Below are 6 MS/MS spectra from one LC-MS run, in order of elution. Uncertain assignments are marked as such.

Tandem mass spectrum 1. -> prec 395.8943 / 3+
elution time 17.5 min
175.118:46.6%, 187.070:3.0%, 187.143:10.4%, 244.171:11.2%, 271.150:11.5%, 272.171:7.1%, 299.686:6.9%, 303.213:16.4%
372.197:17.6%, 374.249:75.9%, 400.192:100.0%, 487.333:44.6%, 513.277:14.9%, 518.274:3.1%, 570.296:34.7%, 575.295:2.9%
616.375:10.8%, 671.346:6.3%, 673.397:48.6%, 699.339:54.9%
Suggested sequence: RNEIGEIAKR
Match confidence: 0.99
Bond coverage: 8 of 9
Observed mass: 1184.661 Da
Interpreted peaks:
400.192	b3
374.249	y3
699.339	b6
673.397	y6
175.118	y1
487.333	y4
570.296	b5
372.197	a3
303.213	y2
513.277	b4
271.150	b2
244.171	y4++
616.375	y5
299.686	y5-H2O++
671.346	a6
187.070	GE internal

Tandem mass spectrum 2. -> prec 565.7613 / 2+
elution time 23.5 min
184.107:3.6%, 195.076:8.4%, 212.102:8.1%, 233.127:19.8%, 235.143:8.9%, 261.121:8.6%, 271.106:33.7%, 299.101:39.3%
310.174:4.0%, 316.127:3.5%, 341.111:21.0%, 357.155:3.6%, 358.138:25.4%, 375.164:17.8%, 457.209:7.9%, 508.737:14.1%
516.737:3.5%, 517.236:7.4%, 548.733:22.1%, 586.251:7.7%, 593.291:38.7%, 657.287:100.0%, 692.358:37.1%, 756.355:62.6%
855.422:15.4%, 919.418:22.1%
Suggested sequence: NPYVAEM[+15.9949]YK
Match confidence: 0.99
Bond coverage: 7 of 8
Observed mass: 1129.508 Da
Interpreted peaks:
657.287	y5
756.355	y6
593.291	y5-CH4SO
692.358	y6-CH4SO
358.138	b3-NH3
919.418	y7
233.127	PY-CO internal
375.164	b3
855.422	y7-CH4SO
508.737	y8++
261.121	PY internal
195.076	b2-NH3
212.102	b2
457.209	y3
586.251	y4
310.174	y2
184.107	a2
357.155	b3-H2O

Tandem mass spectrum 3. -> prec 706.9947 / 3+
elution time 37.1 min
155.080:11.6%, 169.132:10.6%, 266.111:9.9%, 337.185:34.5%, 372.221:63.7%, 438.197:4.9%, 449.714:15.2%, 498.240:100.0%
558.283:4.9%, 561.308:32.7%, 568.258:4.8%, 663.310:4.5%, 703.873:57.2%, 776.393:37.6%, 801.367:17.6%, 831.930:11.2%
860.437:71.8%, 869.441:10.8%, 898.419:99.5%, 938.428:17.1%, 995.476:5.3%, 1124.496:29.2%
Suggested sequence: EYLFQAKDEAEM[+15.9949]SSWLR
Match confidence: 0.60
Observed mass: 2117.962 Da
Interpreted peaks:
498.240	b8++
561.308	y4
1124.496	y9
995.476	b8
663.310	b5-H2O

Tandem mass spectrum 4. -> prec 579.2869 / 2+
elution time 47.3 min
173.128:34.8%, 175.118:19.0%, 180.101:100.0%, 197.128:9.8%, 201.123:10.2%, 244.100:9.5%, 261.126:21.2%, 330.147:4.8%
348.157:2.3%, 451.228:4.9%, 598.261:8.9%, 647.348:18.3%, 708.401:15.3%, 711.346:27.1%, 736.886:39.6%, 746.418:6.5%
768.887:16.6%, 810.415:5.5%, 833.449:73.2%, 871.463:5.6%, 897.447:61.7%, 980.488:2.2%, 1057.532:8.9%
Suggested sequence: LM[+15.9949]SVIM[+15.9949]FER
Match confidence: 0.99
Bond coverage: 6 of 8
Observed mass: 1156.559 Da
Interpreted peaks:
833.449	y7-CH4SO
897.447	y7
711.346	y5
261.126	b2
175.118	y1
647.348	y5-CH4SO
197.128	b2-CH4SO
598.261	y4
746.418	y6-CH4SO
810.415	y6
451.228	y3
330.147	b3-H2O
348.157	b3
980.488	y8-CH4SO

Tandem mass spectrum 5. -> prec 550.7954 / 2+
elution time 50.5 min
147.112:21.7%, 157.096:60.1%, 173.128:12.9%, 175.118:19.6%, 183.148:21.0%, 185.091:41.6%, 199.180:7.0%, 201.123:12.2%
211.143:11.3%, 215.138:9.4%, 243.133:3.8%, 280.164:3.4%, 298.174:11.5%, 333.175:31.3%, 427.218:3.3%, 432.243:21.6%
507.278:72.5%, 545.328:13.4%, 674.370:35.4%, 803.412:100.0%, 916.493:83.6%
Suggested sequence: SPLEELVGEK
Match confidence: 0.99
Bond coverage: 8 of 9
Observed mass: 1099.576 Da
Interpreted peaks:
803.412	y7
916.493	y8
507.278	y9++
157.096	a2
185.091	b2
674.370	y6
333.175	y3
147.112	y1
432.243	y4
183.148	PL-CO internal
545.328	y5
298.174	b3
211.143	PL internal
215.138	LE-CO internal
243.133	LE internal
280.164	b3-H2O
427.218	b4

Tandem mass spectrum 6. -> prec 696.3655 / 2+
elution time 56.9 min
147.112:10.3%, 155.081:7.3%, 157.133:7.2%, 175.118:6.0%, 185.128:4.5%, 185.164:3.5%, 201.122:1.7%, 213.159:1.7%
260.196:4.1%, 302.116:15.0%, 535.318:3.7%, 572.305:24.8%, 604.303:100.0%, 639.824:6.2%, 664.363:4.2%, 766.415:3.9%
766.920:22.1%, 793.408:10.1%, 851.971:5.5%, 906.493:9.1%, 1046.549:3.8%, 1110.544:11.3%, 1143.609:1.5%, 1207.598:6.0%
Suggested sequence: IAPGM[+15.9949]LEEFQIK
Match confidence: 0.99
Bond coverage: 9 of 11
Observed mass: 1390.716 Da
Interpreted peaks:
604.303	y10++
572.305	y10-CH4SO++
302.116	PGM[+15.9949] internal
1110.544	y9
147.112	y1
793.408	y6
906.493	y7
155.081	PG internal
157.133	a2
639.824	y11++
1207.598	y10
185.128	b2
664.363	y5
260.196	y2
1046.549	y9-CH4SO
535.318	y4

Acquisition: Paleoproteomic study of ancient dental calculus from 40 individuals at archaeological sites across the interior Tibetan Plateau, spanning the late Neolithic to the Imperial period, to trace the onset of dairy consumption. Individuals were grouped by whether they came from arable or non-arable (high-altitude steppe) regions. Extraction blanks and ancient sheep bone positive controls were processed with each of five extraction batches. Proteins were cut into peptides with trypsin. These spectra were measured on Q Exactive.